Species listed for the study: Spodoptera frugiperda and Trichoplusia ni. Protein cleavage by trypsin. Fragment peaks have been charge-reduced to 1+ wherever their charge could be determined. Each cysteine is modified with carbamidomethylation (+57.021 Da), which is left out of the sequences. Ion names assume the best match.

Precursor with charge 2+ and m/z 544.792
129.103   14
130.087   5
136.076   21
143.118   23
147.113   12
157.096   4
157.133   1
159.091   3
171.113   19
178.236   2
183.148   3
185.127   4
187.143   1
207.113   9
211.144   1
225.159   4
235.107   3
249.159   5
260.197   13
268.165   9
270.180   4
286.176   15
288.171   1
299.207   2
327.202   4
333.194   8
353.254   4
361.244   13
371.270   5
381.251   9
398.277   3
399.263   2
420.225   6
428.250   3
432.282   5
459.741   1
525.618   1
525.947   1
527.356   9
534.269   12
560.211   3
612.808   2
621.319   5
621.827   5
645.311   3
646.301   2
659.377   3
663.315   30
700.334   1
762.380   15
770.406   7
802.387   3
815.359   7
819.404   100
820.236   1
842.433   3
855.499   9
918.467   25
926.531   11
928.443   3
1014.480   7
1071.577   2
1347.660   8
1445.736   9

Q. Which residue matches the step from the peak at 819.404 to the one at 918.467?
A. A difference of 99.063 is observed; it matches valine (V), residue mass 99.068.

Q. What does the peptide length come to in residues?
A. A total of 10 residues.

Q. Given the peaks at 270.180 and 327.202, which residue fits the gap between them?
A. The spacing of 57.022 matches glycine (G), whose residue mass is 57.021.

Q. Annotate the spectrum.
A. y1 = 147.113, y2 = 260.197, y3 = 420.225, y4 = 534.269, y5 = 663.315, y6 = 762.380, y7 = 819.404, y8 = 918.467, y8 2+ = 459.741, b2 = 171.113, b3 = 270.180, b4 = 327.202, y1-H2O = 129.103, y1-NH3 = 130.087, y5-H2O = 645.311, y7-NH3 = 802.387, a2 = 143.118, a4 = 299.207, internal VG = 157.096

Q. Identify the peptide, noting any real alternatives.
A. GLVGVENCLK [99%]